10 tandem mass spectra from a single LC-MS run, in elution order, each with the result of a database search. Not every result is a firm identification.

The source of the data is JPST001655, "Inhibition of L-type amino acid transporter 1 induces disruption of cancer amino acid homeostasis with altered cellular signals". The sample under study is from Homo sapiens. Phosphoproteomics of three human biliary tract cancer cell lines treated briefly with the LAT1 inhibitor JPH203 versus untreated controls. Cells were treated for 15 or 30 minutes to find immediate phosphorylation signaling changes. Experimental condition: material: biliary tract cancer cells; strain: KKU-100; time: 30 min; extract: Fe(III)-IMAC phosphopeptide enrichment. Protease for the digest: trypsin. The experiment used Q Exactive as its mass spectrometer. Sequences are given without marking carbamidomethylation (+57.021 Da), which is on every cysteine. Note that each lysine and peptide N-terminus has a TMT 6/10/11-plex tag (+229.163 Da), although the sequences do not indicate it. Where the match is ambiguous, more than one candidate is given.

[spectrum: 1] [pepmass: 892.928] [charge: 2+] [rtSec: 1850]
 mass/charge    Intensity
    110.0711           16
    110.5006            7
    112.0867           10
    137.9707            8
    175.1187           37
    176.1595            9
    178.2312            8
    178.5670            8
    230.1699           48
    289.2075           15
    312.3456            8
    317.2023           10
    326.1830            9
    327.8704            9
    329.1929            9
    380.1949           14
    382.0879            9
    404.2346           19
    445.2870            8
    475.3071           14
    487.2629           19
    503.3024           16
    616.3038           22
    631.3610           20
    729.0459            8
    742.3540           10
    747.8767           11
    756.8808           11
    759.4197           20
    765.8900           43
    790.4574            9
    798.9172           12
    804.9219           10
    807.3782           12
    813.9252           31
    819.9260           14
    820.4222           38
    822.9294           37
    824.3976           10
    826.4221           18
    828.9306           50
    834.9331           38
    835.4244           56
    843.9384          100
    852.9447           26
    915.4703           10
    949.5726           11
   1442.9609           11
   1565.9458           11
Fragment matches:
- y1 +R, 175.1187
- y5, 487.2629
- y6 +E, 616.3038
- b1 +S, 317.2023
- b2 +S, 404.2346
- b3 +V, 503.3024
- b4 +Q, 631.3610
- b6 +GA, 759.4197
- y3-NH3, 326.1830
- b8-H3PO4, 915.4703
- b14-H3PO4 2+, 756.8808
- a1, 289.2075
- a3, 475.3071
- precursor-H3PO4 2+, 843.9384
- Imm-R-NH3, 112.0867
- cleaved tag, 230.1699
Top hit: SSVQGASS[+79.9663]REGSPAR [uncertain]; or SSVQGAS[+79.9663]SREGSPAR [uncertain]
Neutral mass: 1783.841 Da

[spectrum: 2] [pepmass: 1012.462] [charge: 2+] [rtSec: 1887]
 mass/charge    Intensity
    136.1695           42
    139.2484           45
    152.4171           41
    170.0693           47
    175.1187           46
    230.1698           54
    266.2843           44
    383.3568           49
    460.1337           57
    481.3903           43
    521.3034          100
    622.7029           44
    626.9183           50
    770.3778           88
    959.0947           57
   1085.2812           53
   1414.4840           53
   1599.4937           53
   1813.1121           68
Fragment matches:
- y1 +R, 175.1187
- y8, 770.3778
- b3 +GPH, 521.3034
- cleaved tag, 230.1698
Top hit: GPHHLDNSS[+79.9663]PGPGSEAR [uncertain]; or GPHHLDNS[+79.9663]SPGPGSEAR [outside chance]
Neutral mass: 2022.909 Da

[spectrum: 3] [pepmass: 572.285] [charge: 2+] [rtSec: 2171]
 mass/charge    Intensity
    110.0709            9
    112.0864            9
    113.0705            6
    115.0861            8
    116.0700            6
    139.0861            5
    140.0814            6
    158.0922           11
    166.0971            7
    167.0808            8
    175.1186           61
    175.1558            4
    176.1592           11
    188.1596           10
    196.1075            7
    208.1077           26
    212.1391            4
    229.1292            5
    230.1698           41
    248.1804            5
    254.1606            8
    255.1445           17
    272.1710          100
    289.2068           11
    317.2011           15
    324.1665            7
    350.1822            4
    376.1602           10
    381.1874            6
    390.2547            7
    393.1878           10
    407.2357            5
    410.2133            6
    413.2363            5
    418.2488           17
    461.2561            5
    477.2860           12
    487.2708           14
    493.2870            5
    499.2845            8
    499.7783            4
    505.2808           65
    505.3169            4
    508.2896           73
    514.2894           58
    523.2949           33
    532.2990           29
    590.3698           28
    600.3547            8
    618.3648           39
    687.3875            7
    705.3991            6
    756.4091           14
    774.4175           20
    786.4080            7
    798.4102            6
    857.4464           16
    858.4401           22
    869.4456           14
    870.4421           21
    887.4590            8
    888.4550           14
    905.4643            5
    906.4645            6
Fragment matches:
- y1 +R, 175.1186
- y2 +P, 272.1710
- b1 +S, 317.2011
- b2 +T, 418.2488
- b3 +S, 505.2808
- b4 +L, 618.3648
- b5 +S, 705.3991
- y1-NH3, 158.0922
- y2-H2O, 254.1606
- y2-NH3, 255.1445
- b3-H2O, 487.2708
- b4-H2O, 600.3547
- b5-H2O, 687.3875
- b6-H3PO4, 774.4175
- a1, 289.2068
- a2, 390.2547
- a3, 477.2860
- a4, 590.3698
- precursor-H3PO4 2+, 523.2949
- Imm-R-NH3, 112.0864
- cleaved tag, 230.1698
Top hit: STSLSS[+79.9663]PR [secure]
Modifications: phosphorylation on S6; Molecular formula: C41[13C]4H80N12[15N]O19P; Monoisotopic mass: 1142.5536 Da; Backbone bonds with an ion: 7 of 7; Neutral mass: 1142.555 Da

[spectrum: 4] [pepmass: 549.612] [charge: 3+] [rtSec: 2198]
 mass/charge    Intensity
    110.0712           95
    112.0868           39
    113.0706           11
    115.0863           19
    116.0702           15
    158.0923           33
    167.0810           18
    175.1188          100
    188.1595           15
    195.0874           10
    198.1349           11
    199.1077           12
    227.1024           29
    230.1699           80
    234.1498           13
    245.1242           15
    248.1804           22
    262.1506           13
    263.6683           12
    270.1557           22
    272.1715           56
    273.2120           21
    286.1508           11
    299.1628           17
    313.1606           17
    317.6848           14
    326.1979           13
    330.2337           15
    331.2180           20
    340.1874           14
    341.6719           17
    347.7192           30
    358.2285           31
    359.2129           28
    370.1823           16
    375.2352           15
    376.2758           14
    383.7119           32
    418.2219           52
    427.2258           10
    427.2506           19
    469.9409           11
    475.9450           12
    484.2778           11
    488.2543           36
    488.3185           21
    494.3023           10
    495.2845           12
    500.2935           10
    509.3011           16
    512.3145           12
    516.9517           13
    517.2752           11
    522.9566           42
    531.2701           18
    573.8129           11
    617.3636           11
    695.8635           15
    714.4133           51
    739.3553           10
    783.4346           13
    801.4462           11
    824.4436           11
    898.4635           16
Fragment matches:
- y1 +R, 175.1188
- y2 +S, 262.1506
- y3 +L, 375.2352
- y4 +I, 488.3185
- y5 +E, 617.3636
- y6 +P, 714.4133
- b1 +Q, 358.2285
- b2 +H, 495.2845
- b3 2+ +R, 326.1979
- b4 2+ +D, 383.7119
- y1-NH3, 158.0923
- y2-NH3, 245.1242
- y7-H3PO4, 783.4346
- y8-H3PO4, 898.4635
- b3-NH3 2+, 317.6848
- b5-H3PO4 2+, 418.2219
- b7-H3PO4 2+, 531.2701
- a1, 330.2337
- precursor-H3PO4 3+, 516.9517
- internal PE-CO, 199.1077
- internal PE, 227.1024
- internal PEI, 340.1874
- Imm-H, 110.0712
- Imm-R-NH3, 112.0868
- cleaved tag, 230.1699
Top hit: QHRDS[+79.9663]PEILSR [secure]
Modifications: phosphorylation on S5; Molecular formula: C63[13C]4H113N21[15N]O24P; Monoisotopic mass: 1645.8140 Da; Backbone bonds with an ion: 10 of 10; Neutral mass: 1645.814 Da

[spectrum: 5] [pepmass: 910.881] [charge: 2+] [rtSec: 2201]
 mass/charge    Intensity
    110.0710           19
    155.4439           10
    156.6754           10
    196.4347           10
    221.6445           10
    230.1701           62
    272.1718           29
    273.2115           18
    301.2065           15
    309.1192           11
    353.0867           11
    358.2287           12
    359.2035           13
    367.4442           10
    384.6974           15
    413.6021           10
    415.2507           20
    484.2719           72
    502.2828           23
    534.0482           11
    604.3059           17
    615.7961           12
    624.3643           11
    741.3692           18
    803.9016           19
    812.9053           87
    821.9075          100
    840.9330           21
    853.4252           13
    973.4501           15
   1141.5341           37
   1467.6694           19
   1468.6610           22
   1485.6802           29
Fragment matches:
- y2 +PR, 272.1718
- y3 +S, 359.2035
- y6 +GST, 604.3059
- y7 +H, 741.3692
- b1 +A, 301.2065
- b2 +G, 358.2287
- b3 +G, 415.2507
- y9-H3PO4, 973.4501
- y11-H3PO4, 1141.5341
- b4-H3PO4, 484.2719
- a1, 273.2115
- Imm-H, 110.0710
- cleaved tag, 230.1701
Top hit: AGGS[+79.9663]PAS[+79.9663]YHGSTSPR [secure]
Modifications: phosphorylation on S4 and phosphorylation on S7; Molecular formula: C67[13C]4H112N21[15N]O30P2; Monoisotopic mass: 1819.7494 Da; Backbone bonds with an ion: 7 of 14; Neutral mass: 1819.747 Da

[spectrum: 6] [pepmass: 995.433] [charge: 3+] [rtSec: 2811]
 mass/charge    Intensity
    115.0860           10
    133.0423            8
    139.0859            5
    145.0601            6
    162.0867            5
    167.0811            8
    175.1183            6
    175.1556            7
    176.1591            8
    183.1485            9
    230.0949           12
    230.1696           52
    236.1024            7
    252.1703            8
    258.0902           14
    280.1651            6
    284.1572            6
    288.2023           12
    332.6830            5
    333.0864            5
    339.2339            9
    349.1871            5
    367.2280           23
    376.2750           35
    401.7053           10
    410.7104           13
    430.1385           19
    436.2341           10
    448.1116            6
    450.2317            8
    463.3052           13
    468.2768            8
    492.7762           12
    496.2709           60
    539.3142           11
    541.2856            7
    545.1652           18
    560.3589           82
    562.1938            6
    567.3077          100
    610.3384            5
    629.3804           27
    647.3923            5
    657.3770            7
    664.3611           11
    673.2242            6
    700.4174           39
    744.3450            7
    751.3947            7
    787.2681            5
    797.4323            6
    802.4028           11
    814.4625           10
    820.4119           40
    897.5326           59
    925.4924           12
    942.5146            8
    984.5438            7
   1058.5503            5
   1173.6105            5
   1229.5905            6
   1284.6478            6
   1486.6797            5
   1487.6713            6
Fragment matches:
- y1 +K, 376.2750
- y2 +S, 463.3052
- y3 +P, 560.3589
- b1 +H, 367.2280
- b2 +E, 496.2709
- b3 +A, 567.3077
- b3 2+, 284.1572
- b4 +P, 664.3611
- b4 2+, 332.6830
- b5 +S, 751.3947
- y4-H3PO4, 629.3804
- y5-H3PO4, 700.4174
- y6-H3PO4, 814.4625
- y7-H3PO4, 942.5146
- y10-H3PO4, 1229.5905
- y12-H3PO4, 1486.6797
- b6-H3PO4, 820.4119
- b6-H3PO4 2+, 410.7104
- a1, 339.2339
- a2, 468.2768
- a3, 539.3142
- internal SG, 145.0601
- internal PC-CO, 230.0949
- internal PC, 258.0902
- internal CGD, 333.0864
- internal PCGD, 430.1385
- internal CGDD, 448.1116
- internal PCGDD, 545.1652
- internal PCGDDQ, 673.2242
- Imm-C(cam), 133.0423
- cleaved tag, 230.1696
- y12-H3PO4 iso1, 1487.6713
Top hit: HEAPSS[+79.9663]PISGQPCGDDQNAS[+79.9663]PSK [probable]
Modifications: phosphorylation on S6 and phosphorylation on S20; Molecular formula: C111[13C]8H190N32[15N]2O49P2S; Monoisotopic mass: 2983.2826 Da; Backbone bonds with an ion: 8 of 22; Neutral mass: 2983.277 Da

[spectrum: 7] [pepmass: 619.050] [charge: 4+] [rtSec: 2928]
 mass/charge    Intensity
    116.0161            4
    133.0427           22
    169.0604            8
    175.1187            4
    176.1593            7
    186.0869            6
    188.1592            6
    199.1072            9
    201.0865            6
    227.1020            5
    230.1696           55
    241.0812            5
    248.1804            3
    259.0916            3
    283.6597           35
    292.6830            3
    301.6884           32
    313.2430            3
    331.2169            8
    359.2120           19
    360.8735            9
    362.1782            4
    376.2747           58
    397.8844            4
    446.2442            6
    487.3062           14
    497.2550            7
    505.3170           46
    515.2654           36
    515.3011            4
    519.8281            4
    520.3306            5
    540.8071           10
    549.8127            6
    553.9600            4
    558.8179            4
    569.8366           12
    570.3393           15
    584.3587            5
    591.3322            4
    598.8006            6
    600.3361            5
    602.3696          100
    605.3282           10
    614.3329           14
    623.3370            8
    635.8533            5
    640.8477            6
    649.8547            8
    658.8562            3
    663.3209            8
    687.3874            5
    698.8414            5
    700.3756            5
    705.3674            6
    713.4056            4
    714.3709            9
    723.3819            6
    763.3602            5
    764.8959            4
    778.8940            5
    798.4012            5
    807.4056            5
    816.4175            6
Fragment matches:
- y1 +K, 376.2747
- y2 +E, 505.3170
- y3 +P, 602.3696
- y3 2+, 301.6884
- b1 +E, 359.2120
- b2 +S, 446.2442
- b6 2+, 598.8006
- b7 2+ +E, 663.3209
- b8 2+ +A, 698.8414
- b9 2+ +E, 763.3602
- y2-H2O, 487.3062
- y3-H2O, 584.3587
- y3-H2O 2+, 292.6830
- b3-H3PO4, 515.2654
- b6-H3PO4 2+, 549.8127
- b7-H3PO4 2+, 614.3329
- b8-H3PO4 2+, 649.8547
- b9-H3PO4 2+, 714.3709
- b10-H3PO4 2+, 778.8940
- b11-H3PO4 2+, 807.4056
- a1, 331.2169
- internal PE-CO, 199.1072
- internal EA, 201.0865
- internal PE, 227.1020
- internal EE-H2O, 241.0812
- internal EE, 259.0916
- internal EKEA, 687.3874
- internal PEKE, 713.4056
- Imm-C(cam), 133.0427
- cleaved tag, 230.1696
Top hit: ESS[+79.9663]PEKEAEEGCPEK [secure]
Modifications: phosphorylation on S3; Molecular formula: C92[13C]12H169N21[15N]3O40PS; Monoisotopic mass: 2472.1700 Da; Backbone bonds with an ion: 9 of 14; Neutral mass: 2472.171 Da

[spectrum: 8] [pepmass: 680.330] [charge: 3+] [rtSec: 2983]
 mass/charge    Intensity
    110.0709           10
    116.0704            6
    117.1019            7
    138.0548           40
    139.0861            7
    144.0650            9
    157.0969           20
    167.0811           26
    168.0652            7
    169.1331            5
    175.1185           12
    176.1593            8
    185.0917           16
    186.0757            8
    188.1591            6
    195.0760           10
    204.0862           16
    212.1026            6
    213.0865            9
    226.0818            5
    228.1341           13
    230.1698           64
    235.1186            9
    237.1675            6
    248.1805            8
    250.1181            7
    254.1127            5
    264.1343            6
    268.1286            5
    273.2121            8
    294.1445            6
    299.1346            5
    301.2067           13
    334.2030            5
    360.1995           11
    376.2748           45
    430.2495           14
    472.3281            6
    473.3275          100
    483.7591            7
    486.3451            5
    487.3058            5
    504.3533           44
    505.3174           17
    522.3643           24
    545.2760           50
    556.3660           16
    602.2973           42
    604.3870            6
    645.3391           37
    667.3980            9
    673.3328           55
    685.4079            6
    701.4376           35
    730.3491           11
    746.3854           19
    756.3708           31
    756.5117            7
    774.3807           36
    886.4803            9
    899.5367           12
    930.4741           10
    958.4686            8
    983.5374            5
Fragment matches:
- y1 +K, 376.2748
- y2 +P, 473.3275
- y2 2+, 237.1675
- b1 +A, 301.2067
- b2 +E, 430.2495
- b3 +D, 545.2760
- b4 +G, 602.2973
- b5 +A, 673.3328
- b6 +T, 774.3807
- b8 +PS, 958.4686
- y3-H3PO4, 556.3660
- y4-H3PO4, 685.4079
- y6-H3PO4, 886.4803
- y7-H3PO4, 983.5374
- b6-H2O, 756.3708
- a1, 273.2121
- a5, 645.3391
- a6, 746.3854
- a8, 930.4741
- internal PS-CO, 157.0969
- internal PS-H2O, 167.0811
- internal PS, 185.0917
- internal PSN, 299.1346
- cleaved tag, 230.1698
Top hit: AEDGATPSPSNET[+79.9663]PK [secure]
Modifications: phosphorylation on T13; Molecular formula: C77[13C]8H138N19[15N]2O34P; Monoisotopic mass: 2037.9662 Da; Backbone bonds with an ion: 9 of 14; Neutral mass: 2037.968 Da

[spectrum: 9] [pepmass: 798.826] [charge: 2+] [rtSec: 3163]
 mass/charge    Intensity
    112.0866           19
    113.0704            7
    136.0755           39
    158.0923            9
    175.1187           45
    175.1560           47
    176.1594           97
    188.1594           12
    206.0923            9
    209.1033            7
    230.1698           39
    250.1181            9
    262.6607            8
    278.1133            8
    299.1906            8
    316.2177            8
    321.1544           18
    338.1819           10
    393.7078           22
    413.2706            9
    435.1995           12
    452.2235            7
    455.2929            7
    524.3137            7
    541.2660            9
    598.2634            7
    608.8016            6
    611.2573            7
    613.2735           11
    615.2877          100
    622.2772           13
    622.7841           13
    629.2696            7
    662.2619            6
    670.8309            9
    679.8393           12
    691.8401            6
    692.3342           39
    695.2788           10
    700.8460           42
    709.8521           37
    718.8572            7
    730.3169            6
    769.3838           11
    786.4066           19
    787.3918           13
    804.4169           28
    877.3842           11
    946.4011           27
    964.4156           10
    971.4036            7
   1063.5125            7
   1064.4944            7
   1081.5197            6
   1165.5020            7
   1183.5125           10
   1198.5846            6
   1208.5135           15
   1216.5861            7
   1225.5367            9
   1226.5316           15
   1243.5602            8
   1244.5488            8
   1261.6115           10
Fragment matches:
- y1 +R, 175.1187
- y2 +Y, 338.1819
- y3 +N, 452.2235
- y4 +Y, 615.2877
- y5 +D, 730.3169
- y6 +F, 877.3842
- y1-NH3, 158.0923
- y2-NH3, 321.1544
- y3-NH3, 435.1995
- y4-NH3, 598.2634
- y7-H3PO4, 946.4011
- b2-H3PO4, 455.2929
- Imm-R-NH3, 112.0866
- Imm-Y, 136.0755
- cleaved tag, 230.1698
Top hit: S[+79.9663]RS[+79.9663]FDYNYR [secure]
Modifications: phosphorylation on S1 and phosphorylation on S3; Molecular formula: C61[13C]4H96N17[15N]O25P2; Monoisotopic mass: 1595.6374 Da; Backbone bonds with an ion: 6 of 8; Neutral mass: 1595.637 Da

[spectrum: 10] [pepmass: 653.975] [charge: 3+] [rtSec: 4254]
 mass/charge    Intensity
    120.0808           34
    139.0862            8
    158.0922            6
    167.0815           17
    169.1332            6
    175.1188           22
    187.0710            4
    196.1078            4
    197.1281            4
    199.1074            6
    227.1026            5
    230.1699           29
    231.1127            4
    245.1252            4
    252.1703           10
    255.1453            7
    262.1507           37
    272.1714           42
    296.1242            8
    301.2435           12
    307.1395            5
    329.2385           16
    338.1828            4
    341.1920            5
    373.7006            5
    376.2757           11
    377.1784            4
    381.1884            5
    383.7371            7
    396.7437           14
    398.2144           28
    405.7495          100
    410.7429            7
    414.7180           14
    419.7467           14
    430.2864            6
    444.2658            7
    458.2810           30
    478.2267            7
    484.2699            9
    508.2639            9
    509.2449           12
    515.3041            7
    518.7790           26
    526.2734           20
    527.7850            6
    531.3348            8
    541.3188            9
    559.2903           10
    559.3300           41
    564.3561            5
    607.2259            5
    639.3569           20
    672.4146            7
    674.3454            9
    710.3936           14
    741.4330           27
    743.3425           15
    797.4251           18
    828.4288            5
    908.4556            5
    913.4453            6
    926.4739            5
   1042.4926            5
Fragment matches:
- y1 +R, 175.1188
- y2 +P, 272.1714
- b1 +V, 329.2385
- b2 +E, 458.2810
- b3 +T, 559.3300
- b4 +L, 672.4146
- y1-NH3, 158.0922
- y2-NH3, 255.1453
- y3-H3PO4, 341.1920
- y4-H3PO4, 398.2144
- y5-H3PO4, 526.2734
- y5-NH3, 607.2259
- y6-H3PO4, 639.3569
- y7-H3PO4, 710.3936
- y8-H3PO4, 797.4251
- y9-H3PO4, 926.4739
- b3-H2O, 541.3188
- b5-H3PO4, 741.4330
- a1, 301.2435
- a2, 430.2864
- a3, 531.3348
- internal PE-CO, 199.1074
- internal PE, 227.1026
- cleaved tag, 230.1699
Top hit: VETLS[+79.9663]PESALQGS[+79.9663]PR [secure]
Modifications: phosphorylation on S5 and phosphorylation on S13; Molecular formula: C74[13C]4H133N20[15N]O33P2; Monoisotopic mass: 1958.8954 Da; Backbone bonds with an ion: 6 of 14; Neutral mass: 1958.903 Da